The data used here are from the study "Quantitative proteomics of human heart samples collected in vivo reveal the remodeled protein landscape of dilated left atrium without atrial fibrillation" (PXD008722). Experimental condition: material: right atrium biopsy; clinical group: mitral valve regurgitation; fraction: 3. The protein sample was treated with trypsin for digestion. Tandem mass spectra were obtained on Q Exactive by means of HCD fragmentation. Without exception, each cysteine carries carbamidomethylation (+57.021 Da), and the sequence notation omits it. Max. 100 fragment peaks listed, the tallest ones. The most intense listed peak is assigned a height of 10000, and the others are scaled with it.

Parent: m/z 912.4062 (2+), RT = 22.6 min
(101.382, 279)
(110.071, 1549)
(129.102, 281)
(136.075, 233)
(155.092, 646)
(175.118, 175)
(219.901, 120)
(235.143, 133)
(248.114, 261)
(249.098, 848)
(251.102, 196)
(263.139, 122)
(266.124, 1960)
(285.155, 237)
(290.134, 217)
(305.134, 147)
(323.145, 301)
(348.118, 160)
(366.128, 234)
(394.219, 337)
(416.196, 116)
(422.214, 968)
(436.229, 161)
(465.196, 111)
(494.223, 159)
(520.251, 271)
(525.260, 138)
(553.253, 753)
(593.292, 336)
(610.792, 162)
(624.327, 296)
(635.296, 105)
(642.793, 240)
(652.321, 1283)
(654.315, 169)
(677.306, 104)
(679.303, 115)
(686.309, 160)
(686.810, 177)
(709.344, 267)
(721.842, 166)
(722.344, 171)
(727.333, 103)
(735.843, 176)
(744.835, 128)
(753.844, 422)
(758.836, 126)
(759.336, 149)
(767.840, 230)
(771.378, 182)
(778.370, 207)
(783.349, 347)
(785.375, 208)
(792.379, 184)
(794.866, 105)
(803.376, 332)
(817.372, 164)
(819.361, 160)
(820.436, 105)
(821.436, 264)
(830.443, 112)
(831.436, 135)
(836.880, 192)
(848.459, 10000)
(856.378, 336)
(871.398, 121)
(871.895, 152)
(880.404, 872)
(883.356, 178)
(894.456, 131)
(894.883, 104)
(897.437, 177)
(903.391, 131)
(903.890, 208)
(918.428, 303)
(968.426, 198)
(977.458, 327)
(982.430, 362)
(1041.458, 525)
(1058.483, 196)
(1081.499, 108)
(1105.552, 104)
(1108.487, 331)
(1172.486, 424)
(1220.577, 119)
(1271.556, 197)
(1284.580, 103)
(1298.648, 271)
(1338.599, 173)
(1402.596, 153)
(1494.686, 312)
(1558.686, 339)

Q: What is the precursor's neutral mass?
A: Mass (neutral) 1822.798 Da, computed as (m/z − 1.00728) × 2.

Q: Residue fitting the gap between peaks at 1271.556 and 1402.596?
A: Gap: 131.040 | Match: methionine (M) | Residue mass: 131.040

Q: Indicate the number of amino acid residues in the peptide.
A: 17 amino acid residues.

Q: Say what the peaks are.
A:
  266.124 b2
  110.071 imm(H)
  652.321 b6
  422.214 b4
  880.404 prec-CH4SO++
  249.098 b2-NH3
  553.253 b5
  1041.458 b10
  1172.486 y11
  783.349 y7
  1558.686 y15
  394.219 a4
  856.378 b8
  1108.487 y11-CH4SO
  977.458 b10-CH4SO
  1494.686 y15-CH4SO
  323.145 b3
  624.327 a6
  709.344 b7
  248.114 b2-H2O
  642.793 b12++
  285.155 internal QGV
  366.128 internal DSY
  136.075 imm(Y)
  767.840 b14++
  290.134 y3
  903.890 prec-NH3++
  968.426 y9
  1271.556 y12
  836.880 b16-H2O++
  792.379 b8-CH4SO
  686.810 b13++ M+1
  1338.599 y13-CH4SO
  817.372 b15++
  686.309 b13++
  348.118 internal DSY-H2O
  494.223 internal KDSY
  1402.596 y13
  759.336 b14-H2O++ M+1
  305.134 b3-H2O
  525.260 a5
  903.391 prec-H2O++
  758.836 b14-H2O++
  1220.577 b12-CH4SO
  416.196 internal QGVM
  465.196 internal DSYV
  635.296 b6-NH3
  677.306 b13-H2O++
  1105.552 b11-CH4SO
  1284.580 b12

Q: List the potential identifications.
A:
- HQGVMVGM[Oxidation]GQKDSYVGD 99%

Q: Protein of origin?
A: Actin, cytoplasmic 2 (ACTG1, P63261), residues 40 to 56; the same sequence is also encoded elsewhere (other genes: 5).